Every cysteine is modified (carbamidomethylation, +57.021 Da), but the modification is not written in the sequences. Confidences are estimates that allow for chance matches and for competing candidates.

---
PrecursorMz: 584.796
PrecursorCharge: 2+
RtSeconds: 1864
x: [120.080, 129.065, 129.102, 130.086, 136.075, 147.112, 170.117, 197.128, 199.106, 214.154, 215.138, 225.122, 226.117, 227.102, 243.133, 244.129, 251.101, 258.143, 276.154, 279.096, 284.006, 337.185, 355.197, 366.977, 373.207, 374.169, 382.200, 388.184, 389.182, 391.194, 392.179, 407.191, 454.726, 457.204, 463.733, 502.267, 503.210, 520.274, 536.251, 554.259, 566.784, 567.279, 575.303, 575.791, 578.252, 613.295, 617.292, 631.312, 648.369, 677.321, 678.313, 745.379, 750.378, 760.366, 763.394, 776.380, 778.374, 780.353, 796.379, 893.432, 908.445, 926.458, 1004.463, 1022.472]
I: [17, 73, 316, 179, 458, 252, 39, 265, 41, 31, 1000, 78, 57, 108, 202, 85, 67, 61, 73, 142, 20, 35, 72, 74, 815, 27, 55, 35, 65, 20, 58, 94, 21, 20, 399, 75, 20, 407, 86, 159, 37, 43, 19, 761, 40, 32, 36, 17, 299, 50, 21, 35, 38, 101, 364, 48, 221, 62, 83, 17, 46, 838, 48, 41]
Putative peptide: Q(+0.98)IYDKFPEK
Assignment confidence: confident, 99%
Formula: C55H81N11O17
Calculated monoisotopic mass: 1167.5812 Da
Share of listed intensity explained: 86%
Matched peaks: y(1) at 147.112, y(2) at 276.154, y(3) at 373.207, y(4) at 520.274, y(5) at 648.369, y(6) at 763.394, y(6)(2+) at 382.200, y(7) at 926.458, y(7)(2+) at 463.733, b(2) at 243.133, b(6) at 796.379, b(7) at 893.432, b(8) at 1022.472, y(1)-H2O at 129.102, y(1)-NH3 at 130.086, y(2)-H2O at 258.143, y(3)-H2O at 355.197, y(4)-H2O at 502.267, y(6)-H2O at 745.379, y(7)-H2O at 908.445, y(7)-H2O(2+) at 454.726, b(2)-H2O at 225.122, b(3)-H2O at 388.184, b(4)-H2O at 503.210, b(5)-H2O at 631.312, b(6)-H2O at 778.374, b(8)-H2O at 1004.463, a(2) at 215.138, prec-H2O(2+) at 575.791, int(PE-CO) at 199.106, int(PE) at 227.102, int(DK) at 244.129, int(YD-CO) at 251.101, int(YD) at 279.096, int(FPE) at 374.169, int(DKF) at 391.194, int(IYD) at 392.179, int(YDK) at 407.191, int(YDKF) at 554.259, Imm-F at 120.080, Imm-Y at 136.075

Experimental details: The sample was taken from Homo sapiens. The protein sample was treated with trypsin for digestion. Fragmented by HCD.